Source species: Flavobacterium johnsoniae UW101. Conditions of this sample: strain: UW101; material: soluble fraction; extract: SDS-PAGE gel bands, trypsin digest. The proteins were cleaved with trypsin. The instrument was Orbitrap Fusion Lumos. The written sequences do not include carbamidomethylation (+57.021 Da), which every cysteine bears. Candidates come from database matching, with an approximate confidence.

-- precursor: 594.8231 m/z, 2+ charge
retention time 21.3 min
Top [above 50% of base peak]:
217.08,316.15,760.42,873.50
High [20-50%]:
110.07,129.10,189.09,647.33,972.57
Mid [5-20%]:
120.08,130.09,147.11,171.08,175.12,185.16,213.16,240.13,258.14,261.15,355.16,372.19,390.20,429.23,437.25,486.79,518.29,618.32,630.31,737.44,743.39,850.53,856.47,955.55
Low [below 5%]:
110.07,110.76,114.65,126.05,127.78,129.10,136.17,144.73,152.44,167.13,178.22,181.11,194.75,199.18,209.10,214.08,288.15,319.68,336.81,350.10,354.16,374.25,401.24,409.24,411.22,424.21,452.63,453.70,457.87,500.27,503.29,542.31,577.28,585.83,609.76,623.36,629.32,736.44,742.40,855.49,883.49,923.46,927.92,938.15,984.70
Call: SEVLIEKENK (99%)
Modified residues: none; Calculated monoisotopic mass: 1187.6398 Da; Bond coverage: 8 of 9; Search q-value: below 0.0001; Order not shown by the fragments: S1-E2
Peak identities: y1 (147.11), y2 (261.15), y3 (390.20), y4 (518.29), y5 (647.33), y6 (760.42), y7 (873.50), y7++ (437.25), y8 (972.57), y8++ (486.79), b2 (217.08), b3 (316.15), b4 (429.23), b5 (542.31), y1-H2O (129.10), y1-NH3 (130.09), y3-H2O (372.19), y5-H2O (629.32), y5-NH3 (630.31), y6-H2O (742.40), y6-NH3 (743.39), y7-H2O (855.49), y7-NH3 (856.47), y8-NH3 (955.55), b4-H2O (411.22), a2 (189.09), a3 (288.15), a4 (401.24), int VL-CO (185.16), int VL (213.16), int EK-H2O (240.13), int EK (258.14), int IEKE (500.27)